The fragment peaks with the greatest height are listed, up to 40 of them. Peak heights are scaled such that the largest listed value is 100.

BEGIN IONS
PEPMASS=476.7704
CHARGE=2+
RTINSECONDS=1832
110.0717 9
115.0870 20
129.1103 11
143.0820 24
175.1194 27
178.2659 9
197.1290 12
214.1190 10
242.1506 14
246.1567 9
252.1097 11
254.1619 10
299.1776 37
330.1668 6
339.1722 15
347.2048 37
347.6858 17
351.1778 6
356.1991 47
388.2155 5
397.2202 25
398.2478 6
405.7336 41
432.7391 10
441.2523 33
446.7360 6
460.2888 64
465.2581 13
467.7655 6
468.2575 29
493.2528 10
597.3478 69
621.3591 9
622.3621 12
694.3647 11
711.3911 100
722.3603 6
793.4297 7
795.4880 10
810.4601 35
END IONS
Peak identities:
y1 175.1194
y2 246.1567
y3 347.2048
y4 460.2888
y5 597.3478
y5++ 299.1776
y6 711.3911
y7 810.4601
y7++ 405.7336
y8++ 441.2523
b2 143.0820
b3 242.1506
b5 493.2528
y6-NH3 694.3647
y6-NH3++ 347.6858
y7-NH3 793.4297
y7-NH3++ 397.2202
y8-NH3++ 432.7391
a2 115.0870
a5 465.2581
p-H2O++ 467.7655
p-NH3++ 468.2575
VN internal 214.1190
NH internal 252.1097
VNH internal 351.1778
Imm-H 110.0717
Proposed sequence: AAVNHLTAR
Confidence: very strong
Could also be: nothing close
Chemical formula: C40H69N15O12 | Calculated mass: 951.5250 Da | Precursor mass error: +1.3 ppm | Explained intensity: 80% | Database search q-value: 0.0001 | Source protein: ATP-dependent RNA helicase protein (deaD, Q2K875) | Neutral mass: 951.526 Da | Residues the ladder does not order: none

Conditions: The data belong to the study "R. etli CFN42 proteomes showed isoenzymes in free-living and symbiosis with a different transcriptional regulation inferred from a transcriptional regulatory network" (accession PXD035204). Taxonomy: Rhizobium etli CFN 42. Recorded for this sample: strain: CFN42; material: free-living cells; setting: free-living culture; time: 6 h growth; medium: minimal medium with ammonium chloride and succinate. enzyme=trypsin. Note that the data were acquired on LTQ with HCD fragmentation.